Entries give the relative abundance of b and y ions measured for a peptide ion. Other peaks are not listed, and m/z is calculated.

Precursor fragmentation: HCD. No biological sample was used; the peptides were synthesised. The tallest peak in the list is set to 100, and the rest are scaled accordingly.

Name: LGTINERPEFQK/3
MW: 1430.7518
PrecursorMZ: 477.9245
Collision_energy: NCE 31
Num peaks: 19
147.113 25 y1
171.113 14 b2
272.160 4 b3
275.171 4 y2
392.719 1 b7^2
402.722 1 y6^2
422.240 7 y3
467.243 3 y7^2
524.265 29 y8^2
580.807 25 y9^2
628.330 2 b6
631.330 32 y10^2
643.330 3 b11^2
648.335 7 y5
659.841 100 y11^2
804.436 4 y6
933.479 4 y7
1047.522 12 y8
1160.606 3 y9

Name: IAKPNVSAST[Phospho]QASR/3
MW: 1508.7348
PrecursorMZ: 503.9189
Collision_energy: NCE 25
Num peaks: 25
175.119 7 y1
185.128 21 b2
231.127 4 y4^2
262.151 25 y2
312.197 13 b6^2
333.188 50 y3
355.713 29 b7^2
365.150 15 y6^2
391.232 19 b8^2
400.669 11 y7^2
434.748 10 b9^2
444.185 17 y8^2
524.319 12 b5
589.284 100 b11^2
599.267 30 y11^2
623.388 41 b6
642.261 23 y5
663.314 38 y12^2
698.833 70 y13^2
710.420 18 b7
729.293 33 y6
781.457 35 b8
800.330 40 y7
868.489 11 b9
887.362 26 y8

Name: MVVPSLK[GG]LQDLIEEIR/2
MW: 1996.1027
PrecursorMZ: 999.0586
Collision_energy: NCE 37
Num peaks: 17
175.119 19 y1
231.116 79 b2
288.203 34 y2
330.185 5 b3
417.246 14 y3
546.288 20 y4
659.372 17 y5
685.886 6 y10^2
772.456 61 y6
834.470 25 y13^2
887.483 45 y7
1015.542 75 y8
1128.626 100 y9
1370.764 45 y10
1483.848 11 y11
1570.880 20 y12
1667.933 67 y13

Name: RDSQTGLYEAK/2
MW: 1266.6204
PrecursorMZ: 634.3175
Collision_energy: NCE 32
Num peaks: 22
147.113 45 y1
218.150 84 y2
272.135 8 b2
323.151 4 b6^2
347.193 15 y3
359.167 2 b3
379.693 9 b7^2
461.225 7 b8^2
487.226 5 b4
510.256 19 y4
525.746 4 b9^2
588.274 7 b5
623.340 1 y5
645.295 30 b6
680.361 5 y6
758.379 84 b7
781.409 4 y7
921.442 51 b8
996.500 5 y9
1050.485 100 b9
1111.527 2 y10
1121.522 40 b10

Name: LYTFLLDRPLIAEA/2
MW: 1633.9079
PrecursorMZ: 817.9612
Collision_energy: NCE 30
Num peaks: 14
277.155 50 b2
290.135 20 y3
378.202 24 b3
525.271 14 b4
769.457 15 y7
884.484 60 y8
997.568 100 y9
1022.567 34 b8
1110.652 47 y10
1232.704 35 b10
1257.720 35 y11
1345.788 19 b11
1358.768 30 y12
1416.825 15 b12

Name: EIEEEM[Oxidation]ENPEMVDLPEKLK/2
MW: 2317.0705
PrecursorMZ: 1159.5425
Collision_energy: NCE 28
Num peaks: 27
147.113 4 y1
260.197 10 y2
372.177 10 b3
388.292 9 y3
501.219 10 b4
517.334 2 y4
614.387 100 y5
630.262 23 b5
727.471 67 y6
771.398 2 y13^2
777.297 9 b6
842.498 32 y7
844.915 13 y14^2
906.340 14 b7
909.437 11 y15^2
941.567 25 y8
973.958 22 y16^2
1020.383 18 b8
1038.479 33 y17^2
1072.607 13 y9
1086.490 4 b18^2
1095.021 7 y18^2
1201.650 3 y10
1298.702 63 y11
1412.745 16 y12
1476.587 8 b12
1591.614 4 b13

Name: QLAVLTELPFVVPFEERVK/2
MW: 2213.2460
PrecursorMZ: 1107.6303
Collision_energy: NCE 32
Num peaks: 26
242.150 20 b2
313.187 29 b3
402.282 3 y3
412.255 22 b4
525.340 9 b5
531.325 7 y4
626.387 4 b6
660.367 2 y5
673.877 3 y11^2
730.419 2 y12^2
755.430 17 b7
807.436 1 y6
868.514 11 b8
902.006 2 y15^2
904.489 58 y7
951.540 1 y16^2
987.059 2 y17^2
1003.557 19 y8
1102.625 5 y9
1211.703 1 b11
1249.694 5 y10
1346.747 100 y11
1459.831 17 y12
1588.873 7 y13
1689.921 9 y14
1803.005 5 y15

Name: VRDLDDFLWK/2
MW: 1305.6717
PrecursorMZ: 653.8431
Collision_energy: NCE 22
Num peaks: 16
147.113 43 y1
256.177 7 b2
333.192 63 y2
371.204 4 b3
431.209 5 b7^2
446.276 7 y3
487.751 6 b8^2
580.790 15 b9^2
593.345 79 y4
599.315 57 b5
708.372 53 y5
714.342 99 b6
861.410 14 b7
974.494 100 b8
1051.510 13 y8
1160.573 61 b9

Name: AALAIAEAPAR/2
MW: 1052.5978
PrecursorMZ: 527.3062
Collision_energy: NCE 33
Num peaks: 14
143.081 9 b2
175.119 4 y1
256.166 70 b3
327.203 56 b4
343.209 13 y3
364.208 4 y7^2
414.246 33 y4
440.287 7 b5
511.324 2 b6
543.289 36 y5
614.326 100 y6
727.410 53 y7
798.447 37 y8
911.531 5 y9

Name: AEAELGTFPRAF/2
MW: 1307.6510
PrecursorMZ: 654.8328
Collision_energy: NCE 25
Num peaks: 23
166.086 1 y1
201.087 37 b2
272.124 19 b3
393.224 2 y3
401.167 28 b4
454.753 4 y8^2
490.277 37 y4
514.251 16 b5
519.274 1 y9^2
536.775 2 b10^2
554.793 5 y10^2
571.272 5 b6
572.293 2 b11^2
619.314 2 y11^2
637.346 23 y5
672.320 4 b7
738.393 22 y6
795.415 100 y7
819.388 3 b8
908.499 43 y8
1037.542 13 y9
1072.542 1 b10
1108.579 17 y10

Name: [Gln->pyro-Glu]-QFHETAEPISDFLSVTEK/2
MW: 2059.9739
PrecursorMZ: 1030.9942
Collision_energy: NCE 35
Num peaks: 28
147.113 14 y1
276.155 9 y2
377.203 34 y3
396.167 100 b3
476.271 12 y4
518.740 2 b9^2
525.209 74 b4
563.304 31 y5
626.257 46 b5
676.388 11 y6
697.294 28 b6
823.456 11 y7
826.337 52 b7
901.944 1 y16^2
923.389 4 b8
938.483 5 y8
1025.515 10 y9
1036.473 5 b9
1138.599 1 y10
1235.652 27 y11
1238.532 9 b11
1364.694 6 y12
1385.601 4 b12
1435.731 5 y13
1498.685 1 b13
1536.779 5 y14
1585.717 1 b14
1665.822 2 y15

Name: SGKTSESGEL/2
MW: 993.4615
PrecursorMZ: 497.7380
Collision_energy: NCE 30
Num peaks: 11
132.102 100 y1
145.061 11 b2
273.156 7 b3
339.159 3 b7^2
374.203 11 b4
432.191 4 b9^2
461.235 6 b5
590.278 29 b6
677.310 15 b7
734.332 35 b8
863.374 47 b9

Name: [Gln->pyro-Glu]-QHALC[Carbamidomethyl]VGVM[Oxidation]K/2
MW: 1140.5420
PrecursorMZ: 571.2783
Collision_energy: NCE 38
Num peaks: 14
147.113 15 y1
249.098 100 b2
294.148 62 y2
320.135 74 b3
393.217 3 y3
433.219 18 b4
450.238 12 y4
549.307 3 y5
593.250 9 b5
692.318 3 b6
709.337 3 y6
749.340 7 b7
822.421 2 y7
893.458 2 y8